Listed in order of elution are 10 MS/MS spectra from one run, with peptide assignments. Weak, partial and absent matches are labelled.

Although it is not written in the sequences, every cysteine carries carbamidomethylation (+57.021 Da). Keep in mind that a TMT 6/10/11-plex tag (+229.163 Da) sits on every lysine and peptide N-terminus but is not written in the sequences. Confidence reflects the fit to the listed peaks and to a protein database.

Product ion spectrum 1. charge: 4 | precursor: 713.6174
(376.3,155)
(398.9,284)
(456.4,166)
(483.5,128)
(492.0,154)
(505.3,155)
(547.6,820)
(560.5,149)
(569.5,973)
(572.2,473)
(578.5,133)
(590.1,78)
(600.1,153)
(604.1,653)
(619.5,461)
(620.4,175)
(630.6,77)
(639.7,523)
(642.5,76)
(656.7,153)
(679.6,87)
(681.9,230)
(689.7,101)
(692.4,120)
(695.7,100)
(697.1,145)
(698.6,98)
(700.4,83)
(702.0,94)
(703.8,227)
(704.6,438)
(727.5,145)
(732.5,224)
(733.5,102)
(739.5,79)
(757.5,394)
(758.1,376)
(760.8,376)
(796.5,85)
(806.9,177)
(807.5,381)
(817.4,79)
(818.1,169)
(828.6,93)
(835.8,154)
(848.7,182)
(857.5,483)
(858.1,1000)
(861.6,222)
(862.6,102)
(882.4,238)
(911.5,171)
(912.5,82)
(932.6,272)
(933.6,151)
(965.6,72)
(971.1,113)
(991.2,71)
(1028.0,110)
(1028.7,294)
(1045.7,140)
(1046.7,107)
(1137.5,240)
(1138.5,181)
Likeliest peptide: LRPSIDESAISDVTPEN[Deamidated]GPSGVHSR as its M+1 isotope
Probability: 0.90
Alternatives: -
Cleavages seen: 6 of 24 | Protein's organism: Homo sapiens
Annotated peaks:
* 642.5 = y6
* 739.5 = y7
* 1137.5 = y11
* 600.1 = b9 2+
* 757.5 = b12 2+
* 806.9 = b13 2+
* 857.5 = b14 2+
* 456.4 = b6 2+ or y9 2+
* 569.5 = y11 2+ or y17-H2O 3+
* 796.5 = y8 or b5
* 911.5 = y9 or b6
* 1028.0 = y20 2+ or b17 2+
* 1138.5 = y11 isotope

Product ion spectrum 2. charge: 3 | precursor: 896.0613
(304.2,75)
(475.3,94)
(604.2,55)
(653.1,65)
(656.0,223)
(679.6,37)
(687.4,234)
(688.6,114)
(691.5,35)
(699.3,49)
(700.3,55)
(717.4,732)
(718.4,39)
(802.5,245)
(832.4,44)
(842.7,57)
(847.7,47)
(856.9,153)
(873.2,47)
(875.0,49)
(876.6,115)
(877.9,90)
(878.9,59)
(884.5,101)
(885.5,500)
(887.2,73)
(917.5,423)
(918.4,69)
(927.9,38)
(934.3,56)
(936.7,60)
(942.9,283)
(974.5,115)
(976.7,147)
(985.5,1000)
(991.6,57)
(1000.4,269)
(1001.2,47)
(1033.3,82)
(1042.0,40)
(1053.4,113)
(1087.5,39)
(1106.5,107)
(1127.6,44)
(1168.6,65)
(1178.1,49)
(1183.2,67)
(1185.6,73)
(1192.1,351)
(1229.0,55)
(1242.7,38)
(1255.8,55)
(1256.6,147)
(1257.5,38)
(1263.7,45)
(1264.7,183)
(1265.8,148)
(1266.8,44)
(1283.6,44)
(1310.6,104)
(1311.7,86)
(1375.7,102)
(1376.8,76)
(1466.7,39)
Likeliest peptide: SASPDDDLGSSNWEAADLGNEER with a sodium ion in place of a proton (+21.982 Da); the site is not settled
Probability: 0.90
Alternatives: -
Protein's organism: Homo sapiens
Annotated peaks:
* 304.2 = y2
* 604.2 = y5
* 717.4 = y6
* 832.4 = y7
* 974.5 = y9
* 885.5 = y16 2+
* 942.9 = y17 2+
* 1000.4 = y18 2+
* 1106.5 = y20 2+
* 1185.6 = y22 2+
* 475.3 = b3
* 687.4 = b5
* 802.5 = b6
* 917.5 = b7
* 1087.5 = b9
* 1375.7 = b12
* 856.9 = b14 2+
* 927.9 = b16 2+
* 985.5 = b17 2+
* 1042.0 = b18 2+
* 1127.6 = b20 2+
* 1192.1 = b21 2+
* 1256.6 = b22 2+
* 699.3 = y6-H2O
* 700.3 = y6-NH3
* 876.6 = y16-H2O 2+
* 991.6 = y18-H2O 2+
* 976.7 = b17-H2O 2+
* 1183.2 = b21-H2O 2+
* 718.4 = y6 isotope
* 918.4 = b7 isotope
* 1376.8 = b12 isotope

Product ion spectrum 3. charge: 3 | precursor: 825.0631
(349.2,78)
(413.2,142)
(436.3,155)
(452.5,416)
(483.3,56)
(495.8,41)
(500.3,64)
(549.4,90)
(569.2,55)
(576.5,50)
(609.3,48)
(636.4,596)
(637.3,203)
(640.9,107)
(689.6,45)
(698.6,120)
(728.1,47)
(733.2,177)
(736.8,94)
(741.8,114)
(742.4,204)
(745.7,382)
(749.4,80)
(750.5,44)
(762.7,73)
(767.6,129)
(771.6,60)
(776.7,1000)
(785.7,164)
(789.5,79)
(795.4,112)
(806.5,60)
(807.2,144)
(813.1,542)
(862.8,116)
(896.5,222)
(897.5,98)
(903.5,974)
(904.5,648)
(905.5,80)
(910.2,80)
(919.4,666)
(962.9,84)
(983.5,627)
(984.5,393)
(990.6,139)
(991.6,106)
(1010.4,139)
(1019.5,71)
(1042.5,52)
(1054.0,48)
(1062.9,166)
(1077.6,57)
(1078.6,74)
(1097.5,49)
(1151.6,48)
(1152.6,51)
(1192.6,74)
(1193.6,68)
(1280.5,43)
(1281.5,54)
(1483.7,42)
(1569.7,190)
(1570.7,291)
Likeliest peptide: YSEWTSPAEDSSPGISLSSSR as its M+1 isotope
Probability: 0.99
Alternatives: -
Cleavages seen: 15 of 20 | Protein's organism: Homo sapiens
Annotated peaks:
* 349.2 = y3
* 436.3 = y4
* 549.4 = y5
* 636.4 = y6
* 749.4 = y7
* 806.5 = y8
* 903.5 = y9
* 452.5 = y9 2+
* 990.6 = y10
* 495.8 = y10 2+
* 1077.6 = y11
* 1192.6 = y12
* 745.7 = y15 2+
* 609.3 = b3
* 795.4 = b4
* 896.5 = b5
* 983.5 = b6
* 1151.6 = b8
* 1280.5 = b9
* 640.9 = b9 2+
* 698.6 = b10 2+
* 741.8 = b11 2+
* 1569.7 = b12
* 785.7 = b12 2+
* 862.8 = b14 2+
* 919.4 = b15 2+
* 962.9 = b16 2+
* 1062.9 = b18 2+
* 689.6 = b10-H2O 2+
* 776.7 = b12-H2O 2+
* 910.2 = b15-H2O 2+
* 637.3 = y6 isotope
* 750.5 = y7 isotope
* 897.5 = b5 isotope
* 904.5 = y9 isotope
* 984.5 = b6 isotope
* 991.6 = y10 isotope
* 1193.6 = y12 isotope

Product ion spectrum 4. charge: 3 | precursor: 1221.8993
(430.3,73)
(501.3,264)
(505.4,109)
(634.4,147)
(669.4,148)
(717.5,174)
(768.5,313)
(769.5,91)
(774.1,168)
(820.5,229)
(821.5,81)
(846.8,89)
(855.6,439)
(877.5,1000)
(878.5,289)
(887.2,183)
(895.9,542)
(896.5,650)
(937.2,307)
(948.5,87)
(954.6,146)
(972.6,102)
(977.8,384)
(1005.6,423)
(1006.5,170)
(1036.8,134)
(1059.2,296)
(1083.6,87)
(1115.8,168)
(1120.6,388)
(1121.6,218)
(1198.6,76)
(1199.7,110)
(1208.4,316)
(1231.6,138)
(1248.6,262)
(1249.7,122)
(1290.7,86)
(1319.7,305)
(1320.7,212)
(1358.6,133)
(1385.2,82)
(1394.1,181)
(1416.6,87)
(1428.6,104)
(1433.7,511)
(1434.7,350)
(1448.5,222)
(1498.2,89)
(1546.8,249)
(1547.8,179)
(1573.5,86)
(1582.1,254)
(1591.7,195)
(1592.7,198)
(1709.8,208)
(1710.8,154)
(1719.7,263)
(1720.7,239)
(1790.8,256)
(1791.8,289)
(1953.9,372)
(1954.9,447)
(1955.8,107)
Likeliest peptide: EAAPAVGEEDDDYQAYYLNAQDGAGGEEEK as its M+1 isotope
Probability: 0.55
Alternatives: EAAPAVGEEDDDYQAYYLN[Deamidated]AQDGAGGEEEK - 0.25; EAAPAVGEEDDDYQ[Deamidated]AYYLNAQDGAGGEEEK - 0.15
Protein's organism: Homo sapiens
Annotated peaks for the leading candidate:
* 505.4 = y2
* 634.4 = y3
* 820.5 = y5
* 877.5 = y6
* 948.5 = y7
* 1005.6 = y8
* 1120.6 = y9
* 1248.6 = y10
* 1319.7 = y11
* 1433.7 = y12
* 717.5 = y12 2+
* 1546.8 = y13
* 774.1 = y13 2+
* 1709.8 = y14
* 855.6 = y14 2+
* 937.2 = y15 2+
* 972.6 = y16 2+
* 1036.8 = y17 2+
* 1290.7 = y21 2+
* 1448.5 = y24 2+
* 1582.1 = y27 2+
* 430.3 = b2
* 501.3 = b3
* 669.4 = b5
* 768.5 = b6
* 954.6 = b8
* 1083.6 = b9
* 1198.6 = b10
* 1428.6 = b12
* 1591.7 = b13
* 1719.7 = b14
* 1790.8 = b15
* 895.9 = b15 2+
* 1953.9 = b16
* 977.8 = b16 2+
* 1059.2 = b17 2+
* 1115.8 = b18 2+
* 1208.4 = b20 2+
* 1358.6 = b23 2+
* 1394.1 = b24 2+
* 1231.6 = y10-NH3
* 1416.6 = y12-NH3
* 769.5 = b6 isotope
* 821.5 = y5 isotope
* 878.5 = y6 isotope
* 1006.5 = y8 isotope
* 1121.6 = y9 isotope
* 1249.7 = y10 isotope
* 1320.7 = y11 isotope
* 1434.7 = y12 isotope
* 1547.8 = y13 isotope
* 1592.7 = b13 isotope
* 1710.8 = y14 isotope
* 1720.7 = b14 isotope
* 1791.8 = b15 isotope
* 1954.9 = b16 isotope

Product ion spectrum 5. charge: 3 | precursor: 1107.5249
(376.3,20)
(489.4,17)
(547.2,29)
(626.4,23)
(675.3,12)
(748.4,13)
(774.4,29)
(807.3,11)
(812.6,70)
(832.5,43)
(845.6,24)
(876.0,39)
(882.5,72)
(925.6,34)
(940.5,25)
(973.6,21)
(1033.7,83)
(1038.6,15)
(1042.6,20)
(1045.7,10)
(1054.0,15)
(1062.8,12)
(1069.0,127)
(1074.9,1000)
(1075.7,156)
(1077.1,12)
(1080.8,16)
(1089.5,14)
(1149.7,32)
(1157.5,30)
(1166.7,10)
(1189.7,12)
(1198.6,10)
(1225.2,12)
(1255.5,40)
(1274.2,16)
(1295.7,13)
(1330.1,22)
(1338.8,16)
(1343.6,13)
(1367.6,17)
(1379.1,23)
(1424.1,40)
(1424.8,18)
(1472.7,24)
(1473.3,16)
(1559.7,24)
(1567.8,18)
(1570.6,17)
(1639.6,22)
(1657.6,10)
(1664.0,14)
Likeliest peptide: DSDQVAQS[Phospho]DGEESPAAEEQLLGEHIK
Probability: 0.98
Alternatives: -
Precursor error: +0.9 ppm | Cleavages seen: 11 of 25 | Protein's organism: Homo sapiens
Annotated peaks:
* 626.4 = y3
* 812.6 = y5
* 925.6 = y6
* 1664.0 = y13
* 832.5 = y13 2+
* 876.0 = y14 2+
* 1033.7 = y17 2+
* 547.2 = b3
* 675.3 = b4
* 774.4 = b5
* 845.6 = b6
* 973.6 = b7
* 1255.5 = b9
* 1042.6 = b8-H3PO4
* 1157.5 = b9-H3PO4
* 1343.6 = b11-H3PO4
* 1472.7 = b12-H3PO4
* 1559.7 = b13-H3PO4
* 1639.6 = b13-H2O
* 1069.0 = b18-H2O 2+
* 1424.1 = b25-H3PO4 2+
* 1074.9 = p-H3PO4 3+

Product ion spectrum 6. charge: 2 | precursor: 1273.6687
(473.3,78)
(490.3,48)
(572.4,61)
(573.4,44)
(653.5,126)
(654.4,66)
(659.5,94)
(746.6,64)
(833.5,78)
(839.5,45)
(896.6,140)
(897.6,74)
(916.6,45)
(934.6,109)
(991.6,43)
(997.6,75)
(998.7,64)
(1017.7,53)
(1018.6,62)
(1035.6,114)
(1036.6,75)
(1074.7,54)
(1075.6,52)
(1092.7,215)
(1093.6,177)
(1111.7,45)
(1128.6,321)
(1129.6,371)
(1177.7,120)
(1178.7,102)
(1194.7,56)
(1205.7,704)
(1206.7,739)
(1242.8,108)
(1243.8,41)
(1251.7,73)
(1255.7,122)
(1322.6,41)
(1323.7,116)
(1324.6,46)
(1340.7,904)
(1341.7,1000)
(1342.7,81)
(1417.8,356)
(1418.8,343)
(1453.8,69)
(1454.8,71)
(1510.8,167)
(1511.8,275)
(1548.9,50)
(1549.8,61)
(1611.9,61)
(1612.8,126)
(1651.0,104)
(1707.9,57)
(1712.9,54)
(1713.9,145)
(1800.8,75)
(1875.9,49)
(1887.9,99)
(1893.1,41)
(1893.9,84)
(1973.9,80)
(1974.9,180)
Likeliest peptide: GVSVSSSTTGLPDMTGSVYNK as its M+1 isotope
Probability: 0.99
Alternatives: -
Cleavages seen: 14 of 20 | Protein's organism: Homo sapiens
Annotated peaks:
* 490.3 = y2
* 653.5 = y3
* 839.5 = y5
* 896.6 = y6
* 997.6 = y7
* 1128.6 = y8
* 1340.7 = y10
* 1453.8 = y11
* 1510.8 = y12
* 1611.9 = y13
* 1712.9 = y14
* 1973.9 = y17
* 572.4 = b4
* 659.5 = b5
* 746.6 = b6
* 833.5 = b7
* 934.6 = b8
* 1035.6 = b9
* 1092.7 = b10
* 1205.7 = b11
* 1417.8 = b13
* 1548.9 = b14
* 1893.1 = b18
* 1111.7 = y8-NH3
* 1322.6 = y10-H2O
* 1323.7 = y10-NH3
* 916.6 = b8-H2O
* 1017.7 = b9-H2O
* 1018.6 = b9-NH3
* 1074.7 = b10-H2O
* 1875.9 = b18-NH3
* 1177.7 = a11
* 654.4 = y3 isotope
* 897.6 = y6 isotope
* 1036.6 = b9 isotope
* 1093.6 = b10 isotope
* 1324.6 = y10-NH3 isotope
* 1418.8 = b13 isotope
* 1454.8 = y11 isotope

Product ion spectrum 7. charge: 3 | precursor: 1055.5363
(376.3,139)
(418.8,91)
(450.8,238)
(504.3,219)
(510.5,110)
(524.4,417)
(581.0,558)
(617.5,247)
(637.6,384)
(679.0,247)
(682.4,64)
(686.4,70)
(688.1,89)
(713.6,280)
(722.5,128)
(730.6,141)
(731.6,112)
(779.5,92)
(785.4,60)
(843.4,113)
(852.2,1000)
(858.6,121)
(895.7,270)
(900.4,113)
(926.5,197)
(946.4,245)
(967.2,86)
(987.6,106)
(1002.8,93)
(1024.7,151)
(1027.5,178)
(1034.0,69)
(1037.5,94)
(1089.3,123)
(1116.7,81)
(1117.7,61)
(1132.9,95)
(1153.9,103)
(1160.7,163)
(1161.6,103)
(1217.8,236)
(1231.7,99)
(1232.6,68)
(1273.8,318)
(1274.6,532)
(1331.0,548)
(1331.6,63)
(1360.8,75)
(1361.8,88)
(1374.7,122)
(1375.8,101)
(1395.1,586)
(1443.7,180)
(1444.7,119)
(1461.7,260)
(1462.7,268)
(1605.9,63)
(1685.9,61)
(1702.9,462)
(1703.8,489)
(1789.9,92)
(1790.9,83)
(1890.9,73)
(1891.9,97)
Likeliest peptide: M[Oxidation]GHDVDFLITSPGSTEDEEQLLQK as its M+1 isotope
Probability: 0.99
Alternatives: -
Cleavages seen: 17 of 23 | Protein's organism: Homo sapiens
Annotated peaks:
* 376.3 = y1
* 504.3 = y2
* 617.5 = y3
* 730.6 = y4
* 858.6 = y5
* 987.6 = y6
* 1116.7 = y7
* 1231.7 = y8
* 1360.8 = y9
* 1605.9 = y12
* 1789.9 = y14
* 895.7 = y14 2+
* 1890.9 = y15
* 946.4 = y15 2+
* 1002.8 = y16 2+
* 1132.9 = y18 2+
* 686.4 = b4
* 785.4 = b5
* 900.4 = b6
* 450.8 = b6 2+
* 524.4 = b7 2+
* 1160.7 = b8
* 581.0 = b8 2+
* 1273.8 = b9
* 637.6 = b9 2+
* 1374.7 = b10
* 688.1 = b10 2+
* 967.2 = b16 2+
* 1024.7 = b17 2+
* 1089.3 = b18 2+
* 1153.9 = b19 2+
* 1217.8 = b20 2+
* 1331.0 = b22 2+
* 1395.1 = b23 2+
* 1685.9 = y13-NH3
* 852.2 = y13 2+ or b14 2+
* 1443.7 = b11-H2O or y10-H2O
* 1461.7 = y10 or b11
* 1702.9 = y13 or b14
* 1117.7 = y7 isotope
* 1161.6 = b8 isotope
* 1232.6 = y8 isotope
* 1375.8 = b10 isotope
* 1790.9 = y14 isotope
* 1891.9 = y15 isotope

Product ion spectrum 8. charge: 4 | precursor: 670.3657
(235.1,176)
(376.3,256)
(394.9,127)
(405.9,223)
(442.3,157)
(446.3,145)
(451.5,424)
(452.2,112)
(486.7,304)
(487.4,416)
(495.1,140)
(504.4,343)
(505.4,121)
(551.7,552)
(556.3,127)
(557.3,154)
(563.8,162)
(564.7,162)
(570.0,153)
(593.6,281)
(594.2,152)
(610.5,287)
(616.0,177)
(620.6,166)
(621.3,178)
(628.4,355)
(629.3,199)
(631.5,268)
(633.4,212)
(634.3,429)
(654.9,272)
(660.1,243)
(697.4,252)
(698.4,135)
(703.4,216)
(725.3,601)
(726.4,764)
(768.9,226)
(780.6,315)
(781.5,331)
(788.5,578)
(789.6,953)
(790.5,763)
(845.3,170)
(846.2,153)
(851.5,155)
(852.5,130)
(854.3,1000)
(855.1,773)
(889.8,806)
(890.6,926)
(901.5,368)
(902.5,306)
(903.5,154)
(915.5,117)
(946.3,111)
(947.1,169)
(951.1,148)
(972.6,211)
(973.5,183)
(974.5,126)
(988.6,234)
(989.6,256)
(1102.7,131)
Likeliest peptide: LVN[Deamidated]ACLAEELPHIHAFEQK
Probability: 0.95
Alternatives: -
Precursor error: +1.2 ppm | Cleavages seen: 12 of 18 | Protein's organism: Homo sapiens
Annotated peaks:
* 376.3 = y1
* 504.4 = y2
* 633.4 = y3
* 851.5 = y5
* 988.6 = y6
* 725.3 = y10 2+
* 854.3 = y12 2+
* 570.0 = y12 3+
* 889.8 = y13 2+
* 946.3 = y14 2+
* 442.3 = b2
* 557.3 = b3
* 628.4 = b4
* 788.5 = b5
* 901.5 = b6
* 972.6 = b7
* 616.0 = b9 2+
* 780.6 = y4 or b12-H2O 2+
* 789.6 = y11 2+ or b12 2+
* 505.4 = y2 isotope

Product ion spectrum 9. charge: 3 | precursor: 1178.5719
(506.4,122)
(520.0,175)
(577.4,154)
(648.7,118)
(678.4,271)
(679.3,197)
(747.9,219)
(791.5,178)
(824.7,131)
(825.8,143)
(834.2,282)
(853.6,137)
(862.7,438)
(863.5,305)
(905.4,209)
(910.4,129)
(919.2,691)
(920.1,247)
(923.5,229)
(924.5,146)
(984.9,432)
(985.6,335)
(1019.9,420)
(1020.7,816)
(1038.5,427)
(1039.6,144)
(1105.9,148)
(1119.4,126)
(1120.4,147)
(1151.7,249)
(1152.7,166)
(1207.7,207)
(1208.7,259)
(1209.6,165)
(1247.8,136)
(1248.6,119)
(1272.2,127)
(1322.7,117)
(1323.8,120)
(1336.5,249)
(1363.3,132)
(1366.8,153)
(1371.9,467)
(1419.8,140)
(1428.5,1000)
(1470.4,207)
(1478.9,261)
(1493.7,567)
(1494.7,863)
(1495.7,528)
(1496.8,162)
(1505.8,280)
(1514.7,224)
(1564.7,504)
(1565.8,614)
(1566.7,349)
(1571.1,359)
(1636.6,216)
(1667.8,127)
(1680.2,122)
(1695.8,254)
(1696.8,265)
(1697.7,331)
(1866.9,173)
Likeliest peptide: LHSQEVDLGSAQGDGLMAGNDSEEALTALMSR as its M+2 isotope
Probability: 0.45
Alternatives: LHSQEVDLGSAQ[Deamidated]GDGLMAGNDSEEALTALMSR as its M+1 isotope - 0.25; LHSQ[Deamidated]EVDLGSAQGDGLMAGNDSEEALTALMSR as its M+1 isotope - 0.15; LHSQEVDLGSAQGDGLMAGN[Deamidated]DSEEALTALMSR as its M+1 isotope - 0.15
Protein's organism: Homo sapiens
Annotated peaks for the leading candidate:
* 506.4 = y4
* 577.4 = y5
* 678.4 = y6
* 791.5 = y7
* 1207.7 = y11
* 1322.7 = y12
* 1493.7 = y14
* 1564.7 = y15
* 1695.8 = y16
* 1119.4 = y22 2+
* 1247.8 = y25 2+
* 923.5 = b6
* 1038.5 = b7
* 520.0 = b7 2+
* 1151.7 = b8
* 1208.7 = b9
* 1366.8 = b11
* 1494.7 = b12
* 747.9 = b12 2+
* 834.2 = b14 2+
* 919.2 = b16 2+
* 984.9 = b17 2+
* 1105.9 = b20 2+
* 862.7 = b15 2+ or y8
* 1019.9 = b18 2+ or y20 2+
* 924.5 = b6 isotope
* 1039.6 = b7 isotope
* 1152.7 = b8 isotope
* 1209.6 = b9 isotope
* 1323.8 = y12 isotope
* 1495.7 = b12 isotope
* 1696.8 = y16 isotope

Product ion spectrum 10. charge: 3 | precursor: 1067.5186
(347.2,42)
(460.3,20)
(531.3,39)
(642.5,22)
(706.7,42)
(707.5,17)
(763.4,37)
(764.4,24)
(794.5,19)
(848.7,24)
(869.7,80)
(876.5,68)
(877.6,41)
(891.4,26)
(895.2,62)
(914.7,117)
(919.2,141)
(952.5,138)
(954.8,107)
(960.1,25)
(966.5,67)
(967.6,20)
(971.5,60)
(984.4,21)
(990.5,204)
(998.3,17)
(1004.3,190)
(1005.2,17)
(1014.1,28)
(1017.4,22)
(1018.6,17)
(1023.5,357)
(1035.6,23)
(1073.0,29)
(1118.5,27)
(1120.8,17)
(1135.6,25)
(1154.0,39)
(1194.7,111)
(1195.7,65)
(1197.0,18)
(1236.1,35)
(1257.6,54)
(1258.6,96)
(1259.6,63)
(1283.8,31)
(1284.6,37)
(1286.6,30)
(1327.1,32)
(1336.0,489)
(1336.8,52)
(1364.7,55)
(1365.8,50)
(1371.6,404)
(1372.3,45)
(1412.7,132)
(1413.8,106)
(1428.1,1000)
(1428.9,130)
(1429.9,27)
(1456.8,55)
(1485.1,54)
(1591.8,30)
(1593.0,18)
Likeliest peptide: CFSIDNPGYEPEVVAVHPGGDTVAIGGVD
Probability: 0.90
Alternatives: -
Precursor error: +0.2 ppm | Cleavages seen: 10 of 28 | Protein's organism: Homo sapiens | Peptide ends: one end was not made by the enzyme
Annotated peaks:
* 347.2 = y4
* 460.3 = y5
* 531.3 = y6
* 1194.7 = y13
* 1364.7 = y15
* 895.2 = y19 2+
* 966.5 = b6
* 1283.8 = b9
* 1412.7 = b10
* 869.7 = b13 2+
* 919.2 = b14 2+
* 954.8 = b15 2+
* 1004.3 = b16 2+
* 1336.0 = b23 2+
* 1371.6 = b24 2+
* 1428.1 = b25 2+
* 967.6 = b6 isotope
* 1195.7 = y13 isotope
* 1365.8 = y15 isotope
* 1413.8 = b10 isotope

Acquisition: The sample is from Homo sapiens. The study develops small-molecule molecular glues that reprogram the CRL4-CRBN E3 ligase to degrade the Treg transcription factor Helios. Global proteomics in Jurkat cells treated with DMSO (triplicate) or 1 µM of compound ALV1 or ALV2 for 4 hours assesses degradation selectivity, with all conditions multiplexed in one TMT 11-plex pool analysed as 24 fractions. Experimental condition: run type: fraction series; strain: Jurkat; material: cells; health: T-cell acute lymphoblastic leukemia cell line; time: 4 hours; tmt channels: vehicle (DMSO) x3, ALV1 1 µM, ALV2 1 µM; fraction: 9. Enzymatic digestion was performed using trypsin. Note that the data were acquired on Orbitrap Fusion Lumos with CID fragmentation. Fragment tolerance: 0.5 m/z.